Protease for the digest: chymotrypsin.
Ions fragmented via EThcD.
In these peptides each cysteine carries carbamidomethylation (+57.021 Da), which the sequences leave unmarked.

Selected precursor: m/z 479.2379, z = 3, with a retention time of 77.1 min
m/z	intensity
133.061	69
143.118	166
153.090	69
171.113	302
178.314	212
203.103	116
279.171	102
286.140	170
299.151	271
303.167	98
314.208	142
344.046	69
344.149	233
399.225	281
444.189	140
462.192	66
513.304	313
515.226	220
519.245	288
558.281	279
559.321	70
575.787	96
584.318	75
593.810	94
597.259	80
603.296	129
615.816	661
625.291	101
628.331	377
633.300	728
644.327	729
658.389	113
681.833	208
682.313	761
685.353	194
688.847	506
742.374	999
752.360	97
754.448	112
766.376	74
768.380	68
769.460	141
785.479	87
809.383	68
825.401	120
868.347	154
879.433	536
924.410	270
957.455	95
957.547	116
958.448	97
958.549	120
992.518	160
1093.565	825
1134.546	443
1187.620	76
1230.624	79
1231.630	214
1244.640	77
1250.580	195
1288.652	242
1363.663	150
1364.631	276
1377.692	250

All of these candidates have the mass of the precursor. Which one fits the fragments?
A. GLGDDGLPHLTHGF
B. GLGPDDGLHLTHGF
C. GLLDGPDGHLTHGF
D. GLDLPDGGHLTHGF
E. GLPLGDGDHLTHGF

It is D, GLDLPDGGHLTHGF. Totals of matched b, y, c and z ions: 13 for A, 13 for B, 18 for C, 27 for D and 13 for E.

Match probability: 0.99
Identified fragments: 143.118 [a2], 171.113 [b2], 286.140 [b3], 303.167 [c3], 344.149 [z3], 399.225 [b4], 513.304 [c5], 519.245 [y10++], 558.281 [z5], 575.787 [y11++], 615.816 [c12++], 625.291 [z12++], 628.331 [c6], 633.300 [y12++], 644.327 [c13++], 681.833 [z13++], 685.353 [c7], 742.374 [c8], 752.360 [z7], 768.380 [y7], 809.383 [z8], 825.401 [y8], 879.433 [c9], 924.410 [z9], 992.518 [c10], 1093.565 [c11], 1134.546 [z11], 1230.624 [c12], 1250.580 [z12+H], 1363.663 [z13+H]